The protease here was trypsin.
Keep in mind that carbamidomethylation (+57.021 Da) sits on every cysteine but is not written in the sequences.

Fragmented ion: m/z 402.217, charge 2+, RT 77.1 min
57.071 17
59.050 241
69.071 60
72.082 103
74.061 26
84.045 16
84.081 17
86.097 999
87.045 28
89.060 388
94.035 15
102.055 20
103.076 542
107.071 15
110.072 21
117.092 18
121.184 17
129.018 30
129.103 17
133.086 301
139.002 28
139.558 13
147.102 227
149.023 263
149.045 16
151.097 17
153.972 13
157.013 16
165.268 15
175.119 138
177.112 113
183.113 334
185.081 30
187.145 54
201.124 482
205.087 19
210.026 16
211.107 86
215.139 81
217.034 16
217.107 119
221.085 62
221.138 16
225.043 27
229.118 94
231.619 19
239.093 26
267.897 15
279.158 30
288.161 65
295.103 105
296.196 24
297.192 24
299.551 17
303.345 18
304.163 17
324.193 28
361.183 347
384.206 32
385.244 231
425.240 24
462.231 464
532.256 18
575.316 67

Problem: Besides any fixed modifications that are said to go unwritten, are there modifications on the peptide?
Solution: No, there is none to report.

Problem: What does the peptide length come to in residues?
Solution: 7 amino acid residues.

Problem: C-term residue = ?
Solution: Arginine (R).

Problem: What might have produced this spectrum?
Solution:
- EVITGER, probability 95%

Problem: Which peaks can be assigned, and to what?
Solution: y1 175.119; y2 304.163; y3 361.183; y4 462.231; y4^2+ 231.619; y5 575.316; y5^2+ 288.161; b2 229.118; y5-H2O^2+ 279.158; b2-H2O 211.107; b3-H2O 324.193; b4-H2O 425.240; a1 102.055; a2 201.124; IT-CO internal 187.145; IT internal 215.139; imm(V) 72.082; imm(T) 74.061; imm(E-H2O) 84.045; imm(L/I) 86.097

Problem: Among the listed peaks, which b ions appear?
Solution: b2.

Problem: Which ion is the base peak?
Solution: What appears at m/z 86.097 is imm(L/I), namely the immonium ion of leucine or isoleucine.

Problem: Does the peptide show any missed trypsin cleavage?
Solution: Missed sites: 0.

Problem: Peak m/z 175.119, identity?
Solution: m/z 175.119 is labelled y1, which refers to the last residue (R), charge 1+.